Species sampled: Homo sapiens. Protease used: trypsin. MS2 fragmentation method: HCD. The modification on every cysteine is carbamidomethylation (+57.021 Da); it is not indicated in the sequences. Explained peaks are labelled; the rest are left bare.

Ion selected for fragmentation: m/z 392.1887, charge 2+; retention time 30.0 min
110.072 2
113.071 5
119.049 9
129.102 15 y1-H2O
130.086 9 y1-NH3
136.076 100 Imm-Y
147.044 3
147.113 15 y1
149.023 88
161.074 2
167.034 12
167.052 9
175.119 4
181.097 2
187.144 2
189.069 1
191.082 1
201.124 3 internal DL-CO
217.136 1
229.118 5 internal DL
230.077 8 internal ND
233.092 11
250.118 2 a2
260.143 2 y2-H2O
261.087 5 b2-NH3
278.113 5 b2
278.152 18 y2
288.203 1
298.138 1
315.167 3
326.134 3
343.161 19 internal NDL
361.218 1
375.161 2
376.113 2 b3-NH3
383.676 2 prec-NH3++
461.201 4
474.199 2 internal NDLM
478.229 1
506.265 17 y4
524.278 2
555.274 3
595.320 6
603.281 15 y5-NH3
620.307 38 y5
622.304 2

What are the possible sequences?
YNDLMK
Match confidence: strong
Could also be: none close

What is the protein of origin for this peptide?
Structural maintenance of chromosomes protein 2 (SMC2, O95347), residues 998 to 1003.

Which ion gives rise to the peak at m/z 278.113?
Identity of m/z 278.113: b2 - the first 2 residues (YN), charge 1+.

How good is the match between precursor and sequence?
From the calculated m/z, 392.1889, an error of -0.5 ppm follows.